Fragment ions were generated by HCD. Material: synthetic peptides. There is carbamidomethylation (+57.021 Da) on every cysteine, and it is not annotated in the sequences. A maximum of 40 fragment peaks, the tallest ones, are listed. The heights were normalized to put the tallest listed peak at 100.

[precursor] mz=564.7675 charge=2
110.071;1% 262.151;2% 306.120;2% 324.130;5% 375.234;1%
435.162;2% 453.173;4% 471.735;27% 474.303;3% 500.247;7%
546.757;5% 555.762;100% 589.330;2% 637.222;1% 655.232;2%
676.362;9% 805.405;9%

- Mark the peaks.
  [(262.151, "y2 +SR"), (375.234, "y3 +I"), (474.303, "y4 +V"), (589.330, "y5 +D"), (676.362, "y6 +S"), (805.405, "y7 +E"), (471.735, "y8++ +H"), (500.247, "y9++ +G"), (324.130, "b3 +EGH"), (453.173, "b4 +E"), (655.232, "b6 +SD"), (306.120, "b3-H2O"), (435.162, "b4-H2O"), (637.222, "b6-H2O"), (555.762, "parent-H2O++"), (110.071, "immonium H")]

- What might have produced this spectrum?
  EGHESDVISR
How sure: high

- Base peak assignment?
  For m/z 555.762, the assignment is parent-H2O++: the whole peptide after loss of water.

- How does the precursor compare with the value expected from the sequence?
  The error is -0.2 ppm, given a calculated m/z of 564.7676.

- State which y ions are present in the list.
  y2, y3, y4, y5, y6, y7, y8 and y9.